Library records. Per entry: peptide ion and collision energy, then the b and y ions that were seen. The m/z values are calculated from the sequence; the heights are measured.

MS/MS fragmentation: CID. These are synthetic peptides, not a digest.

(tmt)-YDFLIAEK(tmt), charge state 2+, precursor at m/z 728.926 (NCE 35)
345.223 | 3 <y4 2+>; 376.276 | 41 <y1>; 393.234 | 14 <b1>; 401.765 | 2 <y5 2+>
475.300 | 13 <y6 2+>; 505.318 | 23 <y2>; 508.260 | 100 <b2>; 576.355 | 63 <y3>
655.329 | 44 <b3>; 689.440 | 39 <y4>; 768.413 | 34 <b4>; 802.524 | 14 <y5>
881.497 | 29 <b5>; 949.592 | 42 <y6>; 952.534 | 16 <b6>; 1064.619 | 11 <y7>
1081.577 | 11 <b7>

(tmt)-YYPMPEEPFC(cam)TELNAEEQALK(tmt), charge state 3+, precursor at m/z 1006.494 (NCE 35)
376.276 | 78 <y1>; 393.234 | 10 <b1>; 473.774 | 5 <y6 2+>; 489.360 | 58 <y2>
556.297 | 33 <b2>; 560.397 | 38 <y3>; 566.314 | 3 <y8 2+>; 622.856 | 3 <y9 2+>
653.350 | 10 <b3>; 688.456 | 28 <y4>; 784.390 | 100 <b4>; 817.498 | 38 <y5>
891.451 | 5 <y13 2+>; 939.977 | 43 <y14 2+>; 946.541 | 45 <y6>; 1010.485 | 10 <b6>
1017.578 | 20 <y7>; 1069.020 | 5 <y16 2+>; 1117.546 | 28 <y17 2+>; 1131.621 | 30 <y8>
1139.528 | 88 <b7>; 1231.593 | 8 <y19 2+>; 1244.705 | 12 <y9>; 1313.124 | 5 <y20 2+>
1373.747 | 5 <y10>; 1383.649 | 15 <b9>; 1474.795 | 3 <y11>; 1543.680 | 8 <b10>
1773.770 | 3 <b12>; 1886.854 | 8 <b13>

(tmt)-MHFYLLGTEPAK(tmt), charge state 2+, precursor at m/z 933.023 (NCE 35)
361.211 | 12 <b1>; 376.276 | 31 <y1>; 447.313 | 5 <y2>; 472.784 | 3 <y7 2+>
498.270 | 26 <b2>; 529.326 | 2 <y8 2+>; 544.366 | 100 <y3>; 546.299 | 2 <b7 2+>
645.338 | 33 <b3>; 673.408 | 18 <y4>; 684.392 | 2 <y10 2+>; 709.871 | 1 <b10 2+>
745.389 | 3 <b11 2+>; 752.922 | 7 <y11 2+>; 774.456 | 22 <y5>; 808.401 | 51 <b4>
831.477 | 94 <y6>; 921.485 | 41 <b5>; 944.561 | 33 <y7>; 1034.569 | 65 <b6>
1057.646 | 30 <y8>; 1091.591 | 17 <b7>; 1192.639 | 8 <b8>; 1220.709 | 38 <y9>
1321.681 | 39 <b9>; 1367.777 | 22 <y10>; 1489.771 | 7 <b11>; 1504.836 | 12 <y11>

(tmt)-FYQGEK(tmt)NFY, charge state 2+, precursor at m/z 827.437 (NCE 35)
329.150 | 3 <y2>; 377.239 | 32 <b1>; 443.193 | 1 <y3>; 540.302 | 13 <b2>
557.790 | 3 <y7 2+>; 606.345 | 28 <b6 2+>; 639.322 | 3 <y8 2+>; 663.366 | 46 <b7 2+>
668.361 | 17 <b3>; 725.382 | 8 <b4>; 736.901 | 100 <b8 2+>; 800.450 | 53 <y4>
854.425 | 17 <b5>; 929.493 | 3 <y5>; 986.514 | 21 <y6>; 1114.573 | 10 <y7>
1211.682 | 2 <b6>; 1277.636 | 25 <y8>

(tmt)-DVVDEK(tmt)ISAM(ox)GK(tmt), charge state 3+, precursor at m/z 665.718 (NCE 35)
572.834 | 100 <b6 2+>; 604.875 | 33 <y7 2+>; 629.376 | 100 <b7 2+>; 658.361 | 100 <b4>
708.411 | 33 <b9 2+>; 787.404 | 33 <b5>; 825.979 | 33 <y11 2+>

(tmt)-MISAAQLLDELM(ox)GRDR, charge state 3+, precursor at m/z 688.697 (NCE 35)
446.247 | 43 <y3>; 632.364 | 14 <b4>; 831.460 | 29 <b6>; 887.973 | 14 <b14 2+>
944.544 | 14 <b7>; 945.487 | 100 <b15 2+>; 1172.655 | 43 <b9>

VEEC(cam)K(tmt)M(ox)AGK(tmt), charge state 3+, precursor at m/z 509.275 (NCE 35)
229.118 | 9 <b2>; 326.189 | 8 <y4 2+>; 358.161 | 5 <b3>; 376.276 | 9 <y1>
433.297 | 100 <y2>; 438.228 | 14 <b5 2+>; 504.334 | 25 <y3>; 518.192 | 3 <b4>
547.265 | 39 <b7 2+>; 575.775 | 6 <b8 2+>; 584.833 | 28 <y6 2+>; 649.354 | 33 <y7 2+>
651.370 | 18 <y4>; 713.875 | 2 <y8 2+>; 875.449 | 2 <b5>

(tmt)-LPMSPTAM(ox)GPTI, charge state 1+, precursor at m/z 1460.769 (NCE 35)
440.307 | 1 <b2>; 534.259 | 2 <y5>; 571.348 | 6 <b3>; 605.296 | 1 <y6>
658.380 | 18 <b4>; 803.397 | 20 <y8>; 856.480 | 13 <b6>; 890.429 | 10 <y9>
927.517 | 37 <b7>; 1074.552 | 29 <b8>; 1118.522 | 100 <y11>; 1131.574 | 16 <b9>
1228.627 | 1 <b10>; 1329.674 | 17 <b11>

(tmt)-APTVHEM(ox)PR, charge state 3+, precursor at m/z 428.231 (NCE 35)
175.119 | 11 <y1>; 272.172 | 12 <y2>; 301.207 | 10 <b1>; 343.158 | 75 <y5 2+>
368.221 | 41 <b5 2+>; 392.692 | 18 <y6 2+>; 398.260 | 14 <b2>; 419.207 | 60 <y3>
432.742 | 10 <b6 2+>; 491.742 | 5 <y8 2+>; 499.308 | 33 <b3>; 506.260 | 20 <b7 2+>
548.250 | 70 <y4>; 554.787 | 20 <b8 2+>; 598.376 | 100 <b4>; 685.309 | 24 <y5>